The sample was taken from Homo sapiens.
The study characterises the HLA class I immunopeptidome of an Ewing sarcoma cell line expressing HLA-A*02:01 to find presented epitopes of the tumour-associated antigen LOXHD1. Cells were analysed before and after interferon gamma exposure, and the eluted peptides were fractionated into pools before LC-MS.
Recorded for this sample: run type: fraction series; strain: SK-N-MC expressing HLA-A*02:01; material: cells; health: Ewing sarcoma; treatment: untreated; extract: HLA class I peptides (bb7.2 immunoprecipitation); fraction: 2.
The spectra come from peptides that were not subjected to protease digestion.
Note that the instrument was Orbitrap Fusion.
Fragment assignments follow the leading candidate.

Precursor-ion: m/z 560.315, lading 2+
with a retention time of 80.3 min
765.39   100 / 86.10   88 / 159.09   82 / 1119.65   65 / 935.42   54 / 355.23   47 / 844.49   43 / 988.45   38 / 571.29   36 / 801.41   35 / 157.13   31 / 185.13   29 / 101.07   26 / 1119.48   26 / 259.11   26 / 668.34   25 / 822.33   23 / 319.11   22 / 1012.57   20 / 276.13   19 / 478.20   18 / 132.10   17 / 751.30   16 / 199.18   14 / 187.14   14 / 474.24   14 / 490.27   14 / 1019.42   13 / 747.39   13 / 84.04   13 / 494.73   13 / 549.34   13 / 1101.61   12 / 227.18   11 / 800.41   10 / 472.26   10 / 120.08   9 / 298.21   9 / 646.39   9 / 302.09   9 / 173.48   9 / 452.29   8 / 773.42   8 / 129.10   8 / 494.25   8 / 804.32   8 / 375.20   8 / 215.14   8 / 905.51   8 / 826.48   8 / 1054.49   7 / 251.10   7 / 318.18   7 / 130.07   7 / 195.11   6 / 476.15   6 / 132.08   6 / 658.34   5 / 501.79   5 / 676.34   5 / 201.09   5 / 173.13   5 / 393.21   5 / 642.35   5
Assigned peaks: y2 +WA at 276.13, y4 +PT at 474.24, y5 +P at 571.29, y6 +P at 668.34, y7 +P at 765.39, b2 +LL at 227.18, b3 +Q at 355.23, b4 +P at 452.29, b5 +P at 549.34, b6 +P at 646.39, b8 +PT at 844.49, y7-H2O at 747.39, b8-H2O at 826.48, b9-H2O at 1012.57, a2 at 199.18, int PP at 195.11, int PPPT at 393.21, int PPPPT at 490.27, int PPPPTW at 676.34, immonium Q-NH3 at 84.04, immonium L/I at 86.10, immonium Q at 101.07, immonium W at 159.09
First choice: LLQPPPPTWA (confidence 0.99)
Elemental formula: C55H82N12O13
Calculated monoisotopic mass: 1118.6124 Da
Intensity explained: 50%
Backbone bonds with an ion: 6 of 9
From protein: Semaphorin-4B (SEMA4B, Q9NPR2)
Organism: Homo sapiens
Observed mass: 1118.615 Da
Order not shown by the fragments: P7-T8, W9-A10